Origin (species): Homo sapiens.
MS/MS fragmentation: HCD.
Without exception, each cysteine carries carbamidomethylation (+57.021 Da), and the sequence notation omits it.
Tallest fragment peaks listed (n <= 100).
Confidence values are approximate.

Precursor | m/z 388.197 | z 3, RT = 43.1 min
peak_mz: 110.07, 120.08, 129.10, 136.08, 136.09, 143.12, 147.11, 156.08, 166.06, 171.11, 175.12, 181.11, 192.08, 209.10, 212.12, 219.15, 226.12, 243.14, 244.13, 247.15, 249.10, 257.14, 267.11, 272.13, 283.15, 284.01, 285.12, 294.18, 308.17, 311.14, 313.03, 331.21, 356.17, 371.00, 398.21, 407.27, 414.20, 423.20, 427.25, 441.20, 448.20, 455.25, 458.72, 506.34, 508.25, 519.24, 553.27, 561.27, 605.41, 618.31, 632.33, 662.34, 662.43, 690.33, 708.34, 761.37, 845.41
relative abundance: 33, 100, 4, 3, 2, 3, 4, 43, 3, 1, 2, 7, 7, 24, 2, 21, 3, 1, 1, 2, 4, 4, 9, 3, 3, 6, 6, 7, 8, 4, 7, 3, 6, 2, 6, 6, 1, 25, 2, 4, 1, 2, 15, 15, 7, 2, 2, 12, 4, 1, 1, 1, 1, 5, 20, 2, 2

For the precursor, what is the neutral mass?
1161.569 Da = 3 × (m/z − 1.00728).

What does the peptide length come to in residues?
It has 9 residues.

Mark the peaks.
| m/z | ion |
|---|---|
| 120.08 | immonium F |
| 156.08 | y1 |
| 110.07 | immonium H |
| 423.20 | y6²⁺ |
| 209.10 | AH internal |
| 219.15 | a2 |
| 708.34 | y5 |
| 458.72 | y7²⁺ |
| 561.27 | y4 |
| 267.11 | y2-H2O |
| 308.17 | VAH internal |
| 508.25 | y8²⁺ |
| 181.11 | AH-CO internal |
| 285.12 | y2 |
| 356.17 | AHF internal |
| 398.21 | y3 |
| 690.33 | y5-H2O |
| 311.14 | FY internal |
| 283.15 | FY-CO internal |
| 136.08 | immonium Y |
| 143.12 | VA-CO internal |
| 455.25 | b4 |
| 519.24 | AHFY internal |
| 845.41 | y6 |
| 553.27 | FYLE internal |
| 427.25 | a4 |
| 247.15 | b2 |
| 414.20 | y6-H2O²⁺ |
| 171.11 | VA internal |
| 243.14 | LE internal |
| 448.20 | HFY internal |

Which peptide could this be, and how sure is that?
1. FVAHFYLEH | 0.99

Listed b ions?
b2 and b4.

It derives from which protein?
PiggyBac transposable element-derived protein 1 (PGBD1, Q96JS3), residues 795 to 803.